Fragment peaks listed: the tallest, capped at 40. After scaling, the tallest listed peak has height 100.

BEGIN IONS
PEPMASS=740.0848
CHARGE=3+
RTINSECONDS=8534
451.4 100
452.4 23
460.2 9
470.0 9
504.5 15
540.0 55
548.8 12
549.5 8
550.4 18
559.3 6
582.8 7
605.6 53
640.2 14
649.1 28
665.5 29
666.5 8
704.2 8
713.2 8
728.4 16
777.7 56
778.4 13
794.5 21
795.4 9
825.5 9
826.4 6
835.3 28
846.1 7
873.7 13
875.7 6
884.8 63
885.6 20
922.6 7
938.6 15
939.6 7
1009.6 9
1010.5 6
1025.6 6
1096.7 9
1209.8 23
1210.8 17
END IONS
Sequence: (+304.21)-EIFMLSALSQEDVK(+304.21) (prob. 99%)
Molecular formula: C87[13C]14H166N18[15N]4O30S
Theoretical neutral mass: 2217.2212 Da
Intensity explained: 81%
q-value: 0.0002
From protein: GTPase Era, mitochondrial (ERAL1, O75616)
Taxon: Homo sapiens
Measured neutral mass: 2217.233 Da
Order not fixed by the main ion series: E1-M4
Identified fragments: y1 at 451.4, b13++ at 884.8, b11++ at 777.7, b7-H2O++ at 540.0, b8++ at 605.6, y3 at 665.5, b12++ at 835.3, b9++ at 649.1, b8 at 1209.8, y1 isotope at 452.4, y4 at 794.5, y2 at 550.4, b8 isotope at 1210.8, b5 at 938.6, b7++ at 548.8, y4 isotope at 795.4, y6 at 1009.6, b7 at 1096.7, b4 at 825.5, b10-H2O++ at 704.2, b10++ at 713.2, b5 isotope at 939.6, y5 at 922.6, y6 isotope at 1010.5, b6 at 1025.6, b13-H2O++ at 875.7

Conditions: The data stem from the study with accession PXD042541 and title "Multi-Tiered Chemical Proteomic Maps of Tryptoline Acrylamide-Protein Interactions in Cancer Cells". The sample originates from Homo sapiens. Conditions of this sample: strain: Ramos; material: cells. Protease used: trypsin. The peptide ions were fragmented by CID. Fragment masses are of low resolution, good to about 0.5 m/z.